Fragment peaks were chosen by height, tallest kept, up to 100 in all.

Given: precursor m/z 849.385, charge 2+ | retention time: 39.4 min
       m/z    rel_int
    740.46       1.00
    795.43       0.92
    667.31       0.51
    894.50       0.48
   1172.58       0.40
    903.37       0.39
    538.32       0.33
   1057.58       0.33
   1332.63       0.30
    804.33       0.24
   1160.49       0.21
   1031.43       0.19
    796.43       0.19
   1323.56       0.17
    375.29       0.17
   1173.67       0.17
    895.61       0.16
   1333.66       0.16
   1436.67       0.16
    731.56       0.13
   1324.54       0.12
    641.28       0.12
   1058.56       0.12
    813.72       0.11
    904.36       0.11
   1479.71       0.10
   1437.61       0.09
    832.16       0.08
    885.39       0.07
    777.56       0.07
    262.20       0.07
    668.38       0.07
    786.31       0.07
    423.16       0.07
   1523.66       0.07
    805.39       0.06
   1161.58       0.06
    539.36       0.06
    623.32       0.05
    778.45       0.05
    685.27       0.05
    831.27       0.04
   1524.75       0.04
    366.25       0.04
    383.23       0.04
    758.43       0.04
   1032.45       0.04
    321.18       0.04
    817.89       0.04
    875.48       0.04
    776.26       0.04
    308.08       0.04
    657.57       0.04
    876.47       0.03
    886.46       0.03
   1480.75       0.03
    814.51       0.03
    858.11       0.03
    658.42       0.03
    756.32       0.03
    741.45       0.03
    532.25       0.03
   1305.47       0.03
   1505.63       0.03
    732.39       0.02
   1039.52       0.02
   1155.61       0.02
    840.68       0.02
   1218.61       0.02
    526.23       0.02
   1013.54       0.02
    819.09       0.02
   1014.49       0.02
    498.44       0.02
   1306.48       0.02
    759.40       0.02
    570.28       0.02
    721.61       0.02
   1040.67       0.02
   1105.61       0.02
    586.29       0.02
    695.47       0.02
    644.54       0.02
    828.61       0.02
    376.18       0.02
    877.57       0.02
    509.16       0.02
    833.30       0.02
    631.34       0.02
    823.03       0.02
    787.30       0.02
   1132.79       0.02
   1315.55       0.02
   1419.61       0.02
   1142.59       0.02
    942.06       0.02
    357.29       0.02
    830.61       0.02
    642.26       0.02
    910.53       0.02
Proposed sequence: AFFC[Carbamidomethyl]DYVQEYLSR
Probability correct: 0.99
Intensity explained: 85% | Source protein: Murein polymerase (ponA2, A0A5R1Z6W3) | Location: 295-307 | Observed mass: 1696.755 Da
Peaks accounted for:
740.46: y11(2+)
795.43: y6
667.31: y5
894.50: y7
1172.58: y9
903.37: b7
538.32: y4
1057.58: y8
1332.63: y10
804.33: b6
1160.49: b9
1031.43: b8
796.43: y6 M+1
1323.56: b10
375.29: y3
1173.67: y9 M+1
895.61: y7 M+1
1333.66: y10 M+1
1436.67: b11
731.56: y11-H2O(2+)
1324.54: b10 M+1
641.28: b5
1058.56: y8 M+1
813.72: y12(2+)
904.36: b7 M+1
1479.71: y11
1437.61: b11 M+1
885.39: b7-H2O
262.20: y2
668.38: y5 M+1
786.31: b6-H2O
1523.66: b12
805.39: b6 M+1
1161.58: b9 M+1
539.36: y4 M+1
623.32: b5-H2O
1524.75: b12 M+1
366.25: b3
1032.45: b8 M+1
886.46: b7-H2O M+1
1480.75: y11 M+1
1305.47: b10-H2O
1505.63: b12-H2O
1039.52: y8-H2O
1155.61: y9-NH3
526.23: b4
1013.54: b8-H2O
376.18: y3 M+1
1419.61: b11-NH3
642.26: b5 M+1

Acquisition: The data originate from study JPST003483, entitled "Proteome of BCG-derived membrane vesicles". Species sampled: Mycobacterium tuberculosis variant bovis BCG. The sample: strain: BCG; material: membrane vesicles; extract: SDS-PAGE in-gel tryptic digest. Proteolytic enzyme: trypsin. Note that the instrument was LTQ Orbitrap Velos Pro. Fragments were measured at unit resolution, so match them within 0.5 m/z.